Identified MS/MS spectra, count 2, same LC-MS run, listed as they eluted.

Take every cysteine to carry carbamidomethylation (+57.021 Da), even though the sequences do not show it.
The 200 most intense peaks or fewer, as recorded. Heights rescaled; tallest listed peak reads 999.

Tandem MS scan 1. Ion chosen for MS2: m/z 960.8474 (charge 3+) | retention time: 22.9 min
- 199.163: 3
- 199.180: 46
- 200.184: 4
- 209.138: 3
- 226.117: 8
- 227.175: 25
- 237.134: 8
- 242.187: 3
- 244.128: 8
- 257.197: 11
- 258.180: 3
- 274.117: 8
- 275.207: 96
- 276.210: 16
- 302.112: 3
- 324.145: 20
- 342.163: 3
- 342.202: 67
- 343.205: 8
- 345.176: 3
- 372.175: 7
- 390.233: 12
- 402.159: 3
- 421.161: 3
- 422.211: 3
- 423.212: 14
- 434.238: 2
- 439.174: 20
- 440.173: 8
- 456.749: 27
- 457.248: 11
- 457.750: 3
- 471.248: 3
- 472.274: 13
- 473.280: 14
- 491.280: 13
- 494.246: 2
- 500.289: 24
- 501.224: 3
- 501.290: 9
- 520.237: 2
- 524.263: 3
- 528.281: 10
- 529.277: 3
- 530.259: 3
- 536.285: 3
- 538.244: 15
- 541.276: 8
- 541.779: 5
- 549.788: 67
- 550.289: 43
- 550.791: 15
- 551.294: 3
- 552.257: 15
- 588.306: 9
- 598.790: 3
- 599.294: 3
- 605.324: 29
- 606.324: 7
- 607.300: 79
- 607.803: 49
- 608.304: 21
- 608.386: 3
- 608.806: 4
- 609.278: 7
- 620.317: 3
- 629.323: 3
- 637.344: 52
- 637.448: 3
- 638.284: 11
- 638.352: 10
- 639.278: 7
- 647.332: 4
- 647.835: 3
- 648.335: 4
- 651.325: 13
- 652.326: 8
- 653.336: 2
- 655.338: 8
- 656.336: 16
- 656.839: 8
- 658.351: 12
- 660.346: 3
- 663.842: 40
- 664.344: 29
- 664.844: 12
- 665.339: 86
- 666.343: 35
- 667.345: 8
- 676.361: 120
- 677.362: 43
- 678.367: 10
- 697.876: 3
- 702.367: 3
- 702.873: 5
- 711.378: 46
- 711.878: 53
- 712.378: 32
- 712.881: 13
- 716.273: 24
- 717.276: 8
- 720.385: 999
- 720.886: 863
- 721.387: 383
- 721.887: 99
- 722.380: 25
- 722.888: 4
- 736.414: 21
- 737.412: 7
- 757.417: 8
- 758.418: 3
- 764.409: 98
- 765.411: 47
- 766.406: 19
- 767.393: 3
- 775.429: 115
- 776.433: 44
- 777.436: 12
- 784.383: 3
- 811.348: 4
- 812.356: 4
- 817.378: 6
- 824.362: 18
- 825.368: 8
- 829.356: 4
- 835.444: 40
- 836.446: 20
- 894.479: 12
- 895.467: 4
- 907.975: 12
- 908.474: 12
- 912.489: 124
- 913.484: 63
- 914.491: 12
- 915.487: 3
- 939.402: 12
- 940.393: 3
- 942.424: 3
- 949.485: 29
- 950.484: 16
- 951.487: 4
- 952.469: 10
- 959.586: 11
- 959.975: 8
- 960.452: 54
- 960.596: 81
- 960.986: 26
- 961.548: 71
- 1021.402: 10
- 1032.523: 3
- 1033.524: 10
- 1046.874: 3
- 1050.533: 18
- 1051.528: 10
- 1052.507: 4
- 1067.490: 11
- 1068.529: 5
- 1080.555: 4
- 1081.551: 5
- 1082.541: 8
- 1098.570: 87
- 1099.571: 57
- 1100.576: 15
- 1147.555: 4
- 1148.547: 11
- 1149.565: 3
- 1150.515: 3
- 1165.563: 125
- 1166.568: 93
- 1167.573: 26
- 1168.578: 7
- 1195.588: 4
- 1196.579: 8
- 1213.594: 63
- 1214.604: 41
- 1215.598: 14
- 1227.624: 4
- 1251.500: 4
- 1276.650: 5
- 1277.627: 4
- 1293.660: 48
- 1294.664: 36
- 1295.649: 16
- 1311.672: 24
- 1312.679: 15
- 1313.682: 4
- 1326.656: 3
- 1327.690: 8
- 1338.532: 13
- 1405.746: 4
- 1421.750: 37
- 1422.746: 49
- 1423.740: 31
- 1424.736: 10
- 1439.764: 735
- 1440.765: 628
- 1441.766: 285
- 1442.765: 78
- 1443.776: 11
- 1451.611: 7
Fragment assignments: 720.385 y12^2, 720.886 y12^2 M+1, 1439.764 y12, 1440.765 prec^2, 721.387 y12^2 M+2, 912.489 y8, 676.361 y6, 775.429 y7, 721.887 y12^2 M+3, 275.207 y2, 1098.570 y9, 607.300 y10^2, 342.202 internal-ILD, 549.788 y9^2, 1213.594 y10, 1099.571 y9 M+1, 711.878 y12-NH3^2, 607.803 y10^2 M+1, 1422.746 y12-NH3, 199.180 internal-LI-CO, 711.378 y12-H2O^2, 776.433 y7 M+1, 550.289 y9^2 M+1, 677.362 y6 M+1, 1214.604 y10 M+1, 663.842 y11^2, 1421.750 y12-H2O, 712.378 y12-NH3^2 M+1, 1423.740 y12-NH3 M+1, 605.324 y5, 664.344 y11^2 M+1, 456.749 y8^2, 227.175 internal-LI, 608.304 y10^2 M+2, 439.174 internal-DWH, 324.145 internal-WH, 276.210 y2 M+1, 538.244 internal-DWHV, 552.257 internal-LDWH, 550.791 y9^2 M+2, 1100.576 y9 M+2, 423.212 internal-WHV, 1215.598 y10 M+2, 491.280 y4, 712.881 y12-NH3^2 M+2, 664.844 y11^2 M+2, 390.233 y3, 777.436 y7 M+2, 658.351 y6-H2O, 894.479 y8-H2O, 457.248 y8^2 M+1, 257.197 y2-H2O, 678.367 y6 M+2, 1424.736 y12-NH3 M+2, 528.281 internal-ILDW, 343.205 internal-ILD M+1, 541.276 y9-NH3^2, 237.134 internal-HV, 244.128 internal-DK, 274.117 internal-DW-CO, 440.173 internal-DWH M+1, 757.417 y7-H2O, 606.324 y5 M+1, 541.779 y9-NH3^2 M+1, 1081.551 y9-H2O M+1, 895.467 y8-NH3, 608.806 y10^2 M+3, 200.184 internal-LI-CO M+1, 1080.555 y9-H2O, 1195.588 y10-H2O, 209.138 internal-HV-CO, 758.418 y7-H2O M+1, 599.294 y10-NH3^2 M+1, 345.176 internal-TDK, 422.211 internal-HVAN, 551.294 y9^2 M+3, 258.180 y2-NH3, 598.790 y10-NH3^2, 302.112 internal-DW, 457.750 y8^2 M+2, 402.159 internal-ANTD, 494.246 internal-WHVA
What it could be:
#1 (+43.01)-AEAGVTLISPFVGRILDWHVANTDKK | 90%
Cleavages seen: 11 of 25 | Organism: Homo sapiens | Neutral mass: 2879.520 Da | Order not shown by the fragments: A1-R14

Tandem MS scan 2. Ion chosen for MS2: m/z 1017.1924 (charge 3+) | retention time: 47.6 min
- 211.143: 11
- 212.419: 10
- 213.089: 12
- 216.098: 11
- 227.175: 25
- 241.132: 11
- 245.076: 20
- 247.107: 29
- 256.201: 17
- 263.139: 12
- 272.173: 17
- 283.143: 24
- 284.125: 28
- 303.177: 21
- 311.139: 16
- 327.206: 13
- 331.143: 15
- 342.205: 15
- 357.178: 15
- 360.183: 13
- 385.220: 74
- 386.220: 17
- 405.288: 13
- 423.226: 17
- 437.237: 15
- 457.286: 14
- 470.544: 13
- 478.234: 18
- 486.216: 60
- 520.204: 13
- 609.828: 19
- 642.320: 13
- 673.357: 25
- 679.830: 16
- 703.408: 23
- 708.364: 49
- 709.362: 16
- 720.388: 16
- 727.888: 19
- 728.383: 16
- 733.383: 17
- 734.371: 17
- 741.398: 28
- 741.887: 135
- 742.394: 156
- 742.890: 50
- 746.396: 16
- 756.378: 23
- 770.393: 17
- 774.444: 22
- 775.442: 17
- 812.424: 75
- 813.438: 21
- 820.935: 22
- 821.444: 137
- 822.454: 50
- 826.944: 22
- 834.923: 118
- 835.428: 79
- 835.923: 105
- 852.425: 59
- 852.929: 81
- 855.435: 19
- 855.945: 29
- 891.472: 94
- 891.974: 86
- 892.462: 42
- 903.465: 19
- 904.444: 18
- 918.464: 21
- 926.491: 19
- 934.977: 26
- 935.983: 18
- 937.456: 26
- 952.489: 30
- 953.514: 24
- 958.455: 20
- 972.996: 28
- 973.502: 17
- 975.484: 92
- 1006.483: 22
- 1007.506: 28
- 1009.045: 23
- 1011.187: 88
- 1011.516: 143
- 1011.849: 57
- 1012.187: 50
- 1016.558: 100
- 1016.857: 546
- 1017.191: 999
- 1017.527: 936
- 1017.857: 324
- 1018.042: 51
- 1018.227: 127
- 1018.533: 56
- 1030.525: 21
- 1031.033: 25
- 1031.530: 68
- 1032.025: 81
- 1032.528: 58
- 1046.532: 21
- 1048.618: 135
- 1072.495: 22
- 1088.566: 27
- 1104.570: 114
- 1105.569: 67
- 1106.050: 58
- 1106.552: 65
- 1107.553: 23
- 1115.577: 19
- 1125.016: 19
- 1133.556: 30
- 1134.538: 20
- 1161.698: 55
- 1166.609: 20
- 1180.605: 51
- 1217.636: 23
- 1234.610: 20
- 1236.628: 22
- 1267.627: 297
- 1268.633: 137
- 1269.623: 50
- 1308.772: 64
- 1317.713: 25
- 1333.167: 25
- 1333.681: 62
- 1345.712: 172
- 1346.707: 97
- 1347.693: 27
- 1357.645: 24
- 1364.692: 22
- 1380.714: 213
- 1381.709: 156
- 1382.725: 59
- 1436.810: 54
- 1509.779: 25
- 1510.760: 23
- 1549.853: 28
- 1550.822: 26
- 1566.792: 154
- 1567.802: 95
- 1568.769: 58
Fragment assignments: 1017.191 prec^3 M+1, 1017.527 prec^3 M+2, 1016.857 prec^3, 1017.857 prec^3 M+3, 1267.627 y11, 1380.714 y12, 1345.712 b12, 742.394 b13^2 M+1, 1381.709 y12 M+1, 1566.792 y13, 1011.516 prec-NH3^3 M+1, 1268.633 y11 M+1, 821.444 b7, 741.887 b13^2, 834.923 b14^2, 1104.570 b10, 835.923 b14^2 M+2, 1346.707 b12 M+1, 1567.802 y13 M+1, 891.472 b15^2, 1011.187 prec-NH3^3, 891.974 b15^2 M+1, 852.929 y14^2 M+1, 835.428 b14^2 M+1, 385.220 b3, 1105.569 b10 M+1, 1106.552 y19-NH3^2 M+1, 852.425 y14^2, 1106.050 y19-NH3^2, 1011.849 prec-NH3^3 M+2, 1180.605 y10, 1012.187 prec-NH3^3 M+3, 822.454 b7 M+1, 742.890 b13^2 M+2, 708.364 b6, 1007.506 b17-H2O^2, 284.125 internal-PAD, 972.996 y16^2, 934.977 b16^2, 1031.033 y17^2 M+1, 673.357 b12^2, 227.175 internal-LL, 1317.713 a12, 703.408 y6, 1217.636 b11, 774.444 y7, 1030.525 y17^2, 973.502 y16^2 M+1, 775.442 y7 M+1, 733.383 b13-NH3^2, 386.220 b3 M+1, 423.226 internal-VEPP, 709.362 b6 M+1, 357.178 internal-DLQ, 437.237 internal-PPEL, 216.098 internal-SQ, 211.143 internal-LP
What it could be:
#1 RVEPPELPADLQHWISYNEASSQLLR as its M+1 isotope | 90%
Cleavages seen: 13 of 25 | Organism: Homo sapiens | Neutral mass: 3048.555 Da (M+1 peak) | Order not shown by the fragments: R1-E3, P4-E6, P8-A9, Y17-E19, S21-R26

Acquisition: The sample was sourced from Homo sapiens. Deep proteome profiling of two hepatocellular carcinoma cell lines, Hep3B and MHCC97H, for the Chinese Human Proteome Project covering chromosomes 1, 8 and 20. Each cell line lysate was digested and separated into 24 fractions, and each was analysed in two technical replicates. Sample conditions: run type: fraction series; strain: MHCC97H; material: cells; health: hepatocellular carcinoma; method: Q Exactive, data-dependent LC-MS/MS; fraction: fraction 12. Precursors were fragmented using HCD.